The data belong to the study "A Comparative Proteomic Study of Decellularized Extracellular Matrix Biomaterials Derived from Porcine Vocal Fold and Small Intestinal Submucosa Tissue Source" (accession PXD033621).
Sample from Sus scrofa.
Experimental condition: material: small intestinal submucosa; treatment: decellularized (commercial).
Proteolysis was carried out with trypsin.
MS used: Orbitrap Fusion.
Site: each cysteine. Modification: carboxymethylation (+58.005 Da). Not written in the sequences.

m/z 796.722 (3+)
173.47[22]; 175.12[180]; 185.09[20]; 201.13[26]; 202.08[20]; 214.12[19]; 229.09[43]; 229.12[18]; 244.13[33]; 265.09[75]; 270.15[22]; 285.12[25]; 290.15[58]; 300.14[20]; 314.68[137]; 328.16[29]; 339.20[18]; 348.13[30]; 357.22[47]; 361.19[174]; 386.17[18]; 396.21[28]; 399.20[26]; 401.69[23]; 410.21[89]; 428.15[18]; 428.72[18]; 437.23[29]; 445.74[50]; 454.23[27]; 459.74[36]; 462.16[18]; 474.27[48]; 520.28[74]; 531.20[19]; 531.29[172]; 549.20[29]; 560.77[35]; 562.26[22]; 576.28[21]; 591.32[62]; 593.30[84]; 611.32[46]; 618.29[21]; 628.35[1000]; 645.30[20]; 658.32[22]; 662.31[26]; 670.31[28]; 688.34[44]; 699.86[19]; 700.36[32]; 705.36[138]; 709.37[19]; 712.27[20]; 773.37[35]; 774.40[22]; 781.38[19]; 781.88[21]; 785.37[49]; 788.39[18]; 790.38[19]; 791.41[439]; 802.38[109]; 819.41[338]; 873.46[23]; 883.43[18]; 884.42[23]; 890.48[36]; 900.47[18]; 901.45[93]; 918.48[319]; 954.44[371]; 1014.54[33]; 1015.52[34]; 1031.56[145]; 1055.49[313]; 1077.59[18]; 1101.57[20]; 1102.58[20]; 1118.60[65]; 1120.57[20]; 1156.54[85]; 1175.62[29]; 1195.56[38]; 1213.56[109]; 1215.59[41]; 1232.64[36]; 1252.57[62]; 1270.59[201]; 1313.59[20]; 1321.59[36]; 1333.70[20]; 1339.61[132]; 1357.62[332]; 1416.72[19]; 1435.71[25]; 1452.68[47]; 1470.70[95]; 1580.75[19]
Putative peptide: KDLYANNVLSGGTTM[+31.9898]YPGIADR (0.90)
Modified residues: dioxidation on M15
Intensity explained: 85%
Bonds covered: 20 of 21
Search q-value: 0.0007
Peak assignments:
y(6)	628.35
y(7)	791.41
y(8)	954.44
b(7)	819.41
y(13)	1357.62
b(8)	918.48
y(9)	1055.49
y(12)	1270.59
y(1)	175.12
y(3)	361.19
y(5)	531.29
b(9)	1031.56
b(6)	705.36
y(6) 2+	314.68
y(13)-H2O	1339.61
b(7)-NH3	802.38
y(11)	1213.56
y(14)	1470.70
b(8)-NH3	901.45
b(7) 2+	410.21
y(10)	1156.54
int TM[+31.9898]	265.09
b(4)	520.28
b(10)	1118.60
y(12)-H2O	1252.57
b(5)	591.32
y(2)	290.15
y(4)	474.27
y(14)-H2O	1452.68
b(3)	357.22
y(6)-NH3	611.32
b(6)-NH3	688.34
int NN	229.09
y(11)-H2O	1195.56
b(12)	1232.64
a(8)	890.48
b(8) 2+	459.74
b(9)-NH3	1014.54
b(2)	244.13
b(11)	1175.62
int NNV	328.16
y(7) 2+	396.21
y(13)-H2O 2+	670.31
int PGIAD	454.23
int LS	201.13
int ANNV	399.20
b(7)-NH3 2+	401.69
int SGG	202.08
int ANN	300.14
b(10)-NH3 iso1	1102.58
b(10)-NH3	1101.57
int NV	214.12
b(15)-H2O 2+	790.38
b(15)-NH3	1580.75
b(14)-H2O	1416.72
b(3)-H2O	339.20
int TM[+31.9898]Y	428.15
int DL	229.12
b(8)-H2O	900.47